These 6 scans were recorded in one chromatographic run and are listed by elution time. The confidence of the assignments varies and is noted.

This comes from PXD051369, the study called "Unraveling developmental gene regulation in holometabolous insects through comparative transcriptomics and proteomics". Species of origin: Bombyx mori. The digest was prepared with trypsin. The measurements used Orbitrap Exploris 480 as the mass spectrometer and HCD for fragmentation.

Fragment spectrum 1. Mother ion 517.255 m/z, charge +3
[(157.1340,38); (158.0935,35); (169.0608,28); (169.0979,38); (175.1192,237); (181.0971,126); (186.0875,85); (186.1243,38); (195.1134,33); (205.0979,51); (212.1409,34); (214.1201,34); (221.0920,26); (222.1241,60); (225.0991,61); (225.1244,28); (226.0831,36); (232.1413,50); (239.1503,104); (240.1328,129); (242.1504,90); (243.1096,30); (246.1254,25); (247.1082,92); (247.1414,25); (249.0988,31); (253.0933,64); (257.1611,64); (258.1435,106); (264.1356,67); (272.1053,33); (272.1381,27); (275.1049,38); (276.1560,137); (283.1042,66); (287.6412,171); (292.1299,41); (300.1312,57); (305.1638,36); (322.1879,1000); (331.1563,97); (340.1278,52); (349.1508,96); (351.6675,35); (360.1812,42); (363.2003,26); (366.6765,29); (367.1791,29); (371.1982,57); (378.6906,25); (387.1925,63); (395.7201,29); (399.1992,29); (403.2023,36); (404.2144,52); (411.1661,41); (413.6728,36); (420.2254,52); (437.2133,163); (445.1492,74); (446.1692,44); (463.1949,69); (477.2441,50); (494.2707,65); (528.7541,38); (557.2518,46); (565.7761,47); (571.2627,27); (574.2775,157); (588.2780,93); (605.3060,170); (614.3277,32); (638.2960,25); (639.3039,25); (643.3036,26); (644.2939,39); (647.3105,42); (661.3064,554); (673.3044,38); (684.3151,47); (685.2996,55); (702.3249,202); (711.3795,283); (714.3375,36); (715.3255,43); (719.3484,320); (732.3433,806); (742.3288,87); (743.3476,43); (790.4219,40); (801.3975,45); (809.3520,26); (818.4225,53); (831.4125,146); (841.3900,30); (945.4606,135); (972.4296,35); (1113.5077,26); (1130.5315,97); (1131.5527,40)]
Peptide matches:
- KQYGQNVASHDFR (0.99)
Peaks accounted for: y2 (322.1879) | y6 (732.3433) | y5 (661.3064) | b6 (719.3484) | y1 (175.1192) | b6-17 (702.3249) | y4^2+ (287.6412) | b5 (605.3060) | y3 (437.2133) | y4 (574.2775) | y7 (831.4125) | y8 (945.4606) | b2-17 (240.1328) | int VAS (258.1435) | b2-18 (239.1503) | y10 (1130.5315) | y5^2+ (331.1563) | int QYG (349.1508) | b5-17 (588.2780) | int GQ (186.0875) | int YGQN (463.1949) | int QY-28 (264.1356) | b2 (257.1611) | int HD (253.0933) | int SH (225.0991) | int GQN (300.1312) | b7 (818.4225) | int SHD (340.1278) | b3 (420.2254) | b4 (477.2441) | y10^2+ (565.7761) | y4-17 (557.2518) | b7-17 (801.3975) | y6-17 (715.3255) | y11^2+ (647.3105) | b6^2+ (360.1812) | int ASHD (411.1661) | int QY (292.1299) | a7 (790.4219) | y9-17^2+ (528.7541) | int NV-28 (186.1243) | y2-17 (305.1638) | y6-18 (714.3375) | b3-17 (403.2023) | y1-17 (158.0935) | b6-17^2+ (351.6675) | int NV (214.1201) | int QN (243.1096) | y6^2+ (366.6765) | int GQNV (399.1992) | y5-18 (643.3036) | int YG (221.0920) | y10-17 (1113.5077) | y11-18^2+ (638.2960)

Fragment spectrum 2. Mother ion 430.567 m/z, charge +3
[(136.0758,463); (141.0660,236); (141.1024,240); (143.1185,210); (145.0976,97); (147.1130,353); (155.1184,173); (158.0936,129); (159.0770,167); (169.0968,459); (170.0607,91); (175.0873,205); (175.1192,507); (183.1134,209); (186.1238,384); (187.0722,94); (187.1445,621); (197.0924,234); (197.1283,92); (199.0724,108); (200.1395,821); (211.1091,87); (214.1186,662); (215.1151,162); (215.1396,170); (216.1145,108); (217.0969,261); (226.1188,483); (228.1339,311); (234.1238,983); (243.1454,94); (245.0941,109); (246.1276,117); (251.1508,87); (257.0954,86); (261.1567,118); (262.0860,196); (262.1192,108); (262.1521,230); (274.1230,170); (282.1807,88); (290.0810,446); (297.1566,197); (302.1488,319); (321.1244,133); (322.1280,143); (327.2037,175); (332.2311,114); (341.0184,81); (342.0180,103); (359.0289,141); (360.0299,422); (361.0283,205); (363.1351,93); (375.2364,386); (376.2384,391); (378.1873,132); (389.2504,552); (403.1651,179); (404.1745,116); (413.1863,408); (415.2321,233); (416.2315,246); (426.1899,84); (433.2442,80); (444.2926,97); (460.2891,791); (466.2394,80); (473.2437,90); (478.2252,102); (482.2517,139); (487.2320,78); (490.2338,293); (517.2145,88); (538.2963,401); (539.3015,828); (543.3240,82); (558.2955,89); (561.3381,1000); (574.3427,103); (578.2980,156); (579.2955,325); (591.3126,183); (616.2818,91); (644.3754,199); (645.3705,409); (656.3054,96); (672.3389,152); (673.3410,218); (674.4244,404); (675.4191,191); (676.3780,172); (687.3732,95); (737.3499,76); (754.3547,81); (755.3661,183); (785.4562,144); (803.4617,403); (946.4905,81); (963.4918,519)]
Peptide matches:
- VNIC(cam)ELTAGK(cam)K (0.85)
Peaks accounted for: y5 (561.3381) | y4 (460.2891) | b2 (214.1186) | y3 (389.2504) | y8 (963.4918) | y6 (674.4244) | y7 (803.4617) | a2 (186.1238) | y1 (147.1130) | b2-17 (197.0924) | int TAGK(cam) (415.2321) | int IC(cam)E (403.1651) | b3 (327.2037) | y7-18 (785.4562) | y8^2+ (482.2517) | y2 (332.2311) | b5 (616.2818) | y8-18^2+ (473.2437) | y5-18 (543.3240) | b4 (487.2320)

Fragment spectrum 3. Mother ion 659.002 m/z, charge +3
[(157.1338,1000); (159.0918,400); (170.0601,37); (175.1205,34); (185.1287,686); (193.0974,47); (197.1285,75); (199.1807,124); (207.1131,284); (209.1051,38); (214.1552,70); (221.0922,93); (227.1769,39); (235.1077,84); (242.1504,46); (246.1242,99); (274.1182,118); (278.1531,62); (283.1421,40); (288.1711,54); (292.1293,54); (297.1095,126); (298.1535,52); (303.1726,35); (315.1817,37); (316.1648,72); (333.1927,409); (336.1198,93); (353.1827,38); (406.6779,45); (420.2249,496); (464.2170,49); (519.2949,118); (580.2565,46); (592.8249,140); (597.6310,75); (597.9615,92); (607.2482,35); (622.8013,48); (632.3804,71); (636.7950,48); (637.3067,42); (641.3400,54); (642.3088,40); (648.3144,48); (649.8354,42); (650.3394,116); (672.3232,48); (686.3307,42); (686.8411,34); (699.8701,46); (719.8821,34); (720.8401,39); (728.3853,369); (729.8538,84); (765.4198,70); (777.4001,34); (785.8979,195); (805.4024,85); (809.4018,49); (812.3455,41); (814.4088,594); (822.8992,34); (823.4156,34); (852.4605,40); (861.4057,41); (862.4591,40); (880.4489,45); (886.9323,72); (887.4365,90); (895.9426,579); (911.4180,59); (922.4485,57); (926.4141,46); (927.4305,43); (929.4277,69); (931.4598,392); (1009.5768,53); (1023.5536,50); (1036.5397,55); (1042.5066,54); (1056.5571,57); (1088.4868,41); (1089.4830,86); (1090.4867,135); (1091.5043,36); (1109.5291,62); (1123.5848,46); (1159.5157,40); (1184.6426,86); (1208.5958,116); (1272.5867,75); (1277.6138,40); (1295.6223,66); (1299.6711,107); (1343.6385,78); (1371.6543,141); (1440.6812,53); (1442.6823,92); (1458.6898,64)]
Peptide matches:
- IAYGDGVDKH(cam)TELVSWK (0.70)
- IAYGDGVDK(cam)HTELVSWK (0.05)
The doubt is over which residue is modified.
Peaks accounted for, taking the likeliest candidate: a2 (157.1338) | b2 (185.1287) | y14^2+ (814.4088) | y15^2+ (895.9426) | y3 (420.2249) | y2 (333.1927) | immonium W (159.0918) | y16^2+ (931.4598) | y12^2+ (728.3853) | int AY-28 (207.1131) | y13^2+ (785.8979) | y9^2+ (592.8249) | y4 (519.2949) | int SW (274.1182) | y10^2+ (650.3394) | y10 (1299.6711) | int SW-28 (246.1242) | int YGD (336.1198) | int YG (221.0922) | y15^3+ 13C (597.9615) | y15-17^2+ (887.4365) | y9 (1184.6426) | y14-18^2+ (805.4024) | int AY (235.1077) | y15^3+ (597.6310) | y2-17 (316.1648) | y15-18^2+ (886.9323) | y5 (632.3804) | y16-18^2+ (922.4485) | y8 (1056.5571) | y10-18^2+ (641.3400) | int AYG (292.1293) | b12^2+ (672.3232) | int YG-28 (193.0974) | y11^2+ (699.8701) | y2-18 (315.1817)

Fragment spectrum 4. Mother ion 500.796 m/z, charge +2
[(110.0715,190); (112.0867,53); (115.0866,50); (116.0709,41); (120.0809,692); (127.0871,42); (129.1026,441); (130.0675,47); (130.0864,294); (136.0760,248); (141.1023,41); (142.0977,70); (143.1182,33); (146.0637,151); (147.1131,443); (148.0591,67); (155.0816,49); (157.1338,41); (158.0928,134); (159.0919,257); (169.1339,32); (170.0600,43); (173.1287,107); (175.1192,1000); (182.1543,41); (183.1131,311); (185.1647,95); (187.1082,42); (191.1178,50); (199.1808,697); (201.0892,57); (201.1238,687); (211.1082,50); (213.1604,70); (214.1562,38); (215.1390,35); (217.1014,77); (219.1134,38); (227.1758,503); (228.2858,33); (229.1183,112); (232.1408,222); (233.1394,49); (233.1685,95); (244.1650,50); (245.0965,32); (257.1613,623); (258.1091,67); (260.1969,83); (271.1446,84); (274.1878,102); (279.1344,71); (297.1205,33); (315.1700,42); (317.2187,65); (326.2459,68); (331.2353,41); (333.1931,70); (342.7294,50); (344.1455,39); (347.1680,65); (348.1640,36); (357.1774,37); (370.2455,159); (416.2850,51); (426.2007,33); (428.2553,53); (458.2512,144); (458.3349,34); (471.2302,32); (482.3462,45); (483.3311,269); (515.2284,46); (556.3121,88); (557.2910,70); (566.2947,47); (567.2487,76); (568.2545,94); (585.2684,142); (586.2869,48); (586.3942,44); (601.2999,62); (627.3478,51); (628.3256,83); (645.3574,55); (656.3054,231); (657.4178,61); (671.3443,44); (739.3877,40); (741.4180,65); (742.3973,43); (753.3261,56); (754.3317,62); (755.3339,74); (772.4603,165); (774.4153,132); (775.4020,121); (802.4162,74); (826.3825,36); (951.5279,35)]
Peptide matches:
- LIFAE(-h2o)NAIK (0.85)
Peaks accounted for: a2 (199.1808) | immonium F (120.0809) | b2 (227.1758) | y1 (147.1131) | y1-18 (129.1026) | y1-17 (130.0864) | y7 (774.4153) | b5 (556.3121) | y2 (260.1969) | y4-17 (428.2553) | y6 (627.3478) | y3 (331.2353) | int AE(-h2o)N (297.1205)

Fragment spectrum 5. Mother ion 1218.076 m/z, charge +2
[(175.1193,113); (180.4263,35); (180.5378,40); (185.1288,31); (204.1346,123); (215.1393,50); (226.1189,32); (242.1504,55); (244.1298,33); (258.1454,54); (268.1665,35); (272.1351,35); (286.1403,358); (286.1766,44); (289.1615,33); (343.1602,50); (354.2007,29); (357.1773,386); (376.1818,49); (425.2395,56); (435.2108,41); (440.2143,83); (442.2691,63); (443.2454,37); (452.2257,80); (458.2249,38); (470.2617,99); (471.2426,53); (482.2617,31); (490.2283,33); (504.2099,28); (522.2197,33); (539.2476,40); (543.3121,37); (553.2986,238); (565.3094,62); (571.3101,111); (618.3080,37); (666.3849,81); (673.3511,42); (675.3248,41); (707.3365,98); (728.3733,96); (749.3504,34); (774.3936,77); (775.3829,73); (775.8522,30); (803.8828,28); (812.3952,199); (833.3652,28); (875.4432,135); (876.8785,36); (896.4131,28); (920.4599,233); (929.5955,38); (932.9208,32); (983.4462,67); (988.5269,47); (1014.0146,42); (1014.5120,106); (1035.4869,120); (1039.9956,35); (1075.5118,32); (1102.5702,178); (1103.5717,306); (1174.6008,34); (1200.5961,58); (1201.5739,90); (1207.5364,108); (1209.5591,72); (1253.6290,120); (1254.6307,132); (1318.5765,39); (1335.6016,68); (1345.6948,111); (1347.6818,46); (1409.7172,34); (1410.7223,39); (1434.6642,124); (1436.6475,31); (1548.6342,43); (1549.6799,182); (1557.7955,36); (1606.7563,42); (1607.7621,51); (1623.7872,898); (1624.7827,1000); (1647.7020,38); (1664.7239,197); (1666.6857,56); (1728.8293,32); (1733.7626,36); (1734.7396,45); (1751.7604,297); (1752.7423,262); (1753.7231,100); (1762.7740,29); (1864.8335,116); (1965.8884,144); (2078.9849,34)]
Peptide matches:
- DGLALTLSN(deam)DVQGDDGRPAYGDGK (0.98)
Peaks accounted for: b4 (357.1773) | b3 (286.1403) | y17 (1751.7604) | b6-18 (553.2986) | y9 (920.4599) | y16 (1664.7239) | y15 (1549.6799) | y19 (1965.8884) | y14 (1434.6642) | y2 (204.1346) | y10 (1035.4869) | y18 (1864.8335) | b6 (571.3101) | y12 (1207.5364) | b5 (470.2617) | y7 (707.3365) | b7-18 (666.3849) | p-17^2+ (1209.5591) | y13 (1335.6016) | y19^2+ (983.4462) | a5 (442.2691) | int GLA (242.1504) | a3 (258.1454) | int DVQ (343.1602) | y4 (376.1818) | int ALT (286.1766) | y5 (539.2476) | y13-17 (1318.5765) | y16-17 (1647.7020) | a6 (543.3121) | int ALT-18 (268.1665) | y20^2+ (1039.9956) | y20 (2078.9849) | y5-17 (522.2197) | y21^2+ (1075.5118) | y18^2+ (932.9208) | int PAYGD (504.2099)

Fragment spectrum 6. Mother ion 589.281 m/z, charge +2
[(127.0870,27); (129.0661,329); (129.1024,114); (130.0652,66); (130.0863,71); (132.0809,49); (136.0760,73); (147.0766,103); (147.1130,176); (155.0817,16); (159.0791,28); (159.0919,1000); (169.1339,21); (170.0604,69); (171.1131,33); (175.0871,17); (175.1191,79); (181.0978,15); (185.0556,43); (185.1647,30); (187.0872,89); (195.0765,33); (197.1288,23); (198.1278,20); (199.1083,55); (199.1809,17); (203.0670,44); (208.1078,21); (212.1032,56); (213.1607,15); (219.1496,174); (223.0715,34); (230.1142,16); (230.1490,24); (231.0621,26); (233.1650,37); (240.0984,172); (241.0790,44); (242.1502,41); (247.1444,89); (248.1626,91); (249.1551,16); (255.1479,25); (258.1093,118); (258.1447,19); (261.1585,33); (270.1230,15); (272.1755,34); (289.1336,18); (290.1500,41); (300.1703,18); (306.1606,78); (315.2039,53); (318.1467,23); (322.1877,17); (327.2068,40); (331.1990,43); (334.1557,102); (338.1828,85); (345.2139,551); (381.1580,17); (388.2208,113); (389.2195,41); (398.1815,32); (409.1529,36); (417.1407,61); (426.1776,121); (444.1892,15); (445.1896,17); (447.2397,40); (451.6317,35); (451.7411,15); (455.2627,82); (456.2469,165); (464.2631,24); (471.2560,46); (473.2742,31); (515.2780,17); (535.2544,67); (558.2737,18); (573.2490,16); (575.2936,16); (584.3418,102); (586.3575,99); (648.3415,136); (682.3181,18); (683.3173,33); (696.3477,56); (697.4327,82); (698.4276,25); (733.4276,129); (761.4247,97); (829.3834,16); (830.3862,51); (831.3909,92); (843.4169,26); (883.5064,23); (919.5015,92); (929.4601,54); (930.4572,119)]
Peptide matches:
- DDWLLM(ox)GPSK (0.95)
Peaks accounted for: immonium W (159.0919) | y1 (147.1130) | y6 (648.3415) | y1-18 (129.1024) | y4 (388.2208) | y6-64 (584.3418) | y7 (761.4247) | y1-17 (130.0863) | y5 (535.2544) | b3 (417.1407) | y5-64 (471.2560) | a2 (203.0670) | y3 (331.1990) | b2 (231.0621) | y8-64 (883.5064) | int LM(ox)G (318.1467)